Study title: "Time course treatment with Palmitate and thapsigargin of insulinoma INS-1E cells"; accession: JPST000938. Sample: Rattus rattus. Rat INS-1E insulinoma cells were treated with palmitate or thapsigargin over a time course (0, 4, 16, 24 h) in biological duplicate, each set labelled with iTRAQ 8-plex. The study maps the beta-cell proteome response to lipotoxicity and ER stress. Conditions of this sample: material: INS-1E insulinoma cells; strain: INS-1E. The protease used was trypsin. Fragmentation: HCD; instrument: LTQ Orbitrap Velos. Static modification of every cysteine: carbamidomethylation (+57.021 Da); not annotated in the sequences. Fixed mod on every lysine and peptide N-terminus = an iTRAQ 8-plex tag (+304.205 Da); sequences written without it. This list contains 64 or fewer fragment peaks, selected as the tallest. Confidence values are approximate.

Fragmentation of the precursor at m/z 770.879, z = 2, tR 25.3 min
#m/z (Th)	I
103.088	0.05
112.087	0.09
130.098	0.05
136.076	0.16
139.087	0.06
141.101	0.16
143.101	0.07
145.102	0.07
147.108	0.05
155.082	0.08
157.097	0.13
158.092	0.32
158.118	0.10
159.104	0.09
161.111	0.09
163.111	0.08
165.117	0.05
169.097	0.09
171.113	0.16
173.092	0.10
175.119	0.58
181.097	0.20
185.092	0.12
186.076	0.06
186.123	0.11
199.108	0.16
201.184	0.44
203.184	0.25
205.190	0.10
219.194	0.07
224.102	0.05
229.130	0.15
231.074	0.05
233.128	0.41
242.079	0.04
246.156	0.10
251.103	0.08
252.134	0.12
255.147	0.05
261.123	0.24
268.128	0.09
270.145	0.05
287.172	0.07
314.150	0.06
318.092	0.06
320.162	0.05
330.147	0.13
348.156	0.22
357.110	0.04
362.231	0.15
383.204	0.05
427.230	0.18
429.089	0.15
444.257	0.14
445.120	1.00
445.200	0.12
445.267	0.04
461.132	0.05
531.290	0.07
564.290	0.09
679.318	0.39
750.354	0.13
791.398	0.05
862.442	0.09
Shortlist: {"GSDDAPYSPTAR": "99%"}
Molecular formula: C58[13C]7H101N18[15N]O24 | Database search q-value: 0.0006
Assigned peaks:
- imm R-NH3, 112.087
- imm Y, 136.076
- y1-NH3, 158.092
- y1, 175.119
- y2-NH3, 229.130
- y2, 246.156
- internal PTA-H2O, 252.134
- internal PTA, 270.145
- internal SDD, 318.092
- internal PYS-H2O, 330.147
- internal PYS, 348.156
- b1, 362.231
- y4-NH3, 427.230
- y4, 444.257
- internal PYSP, 445.200
- y4 M+1, 445.267
- y5, 531.290
- b3, 564.290
- b4, 679.318
- b5, 750.354
- y7, 791.398
- y8, 862.442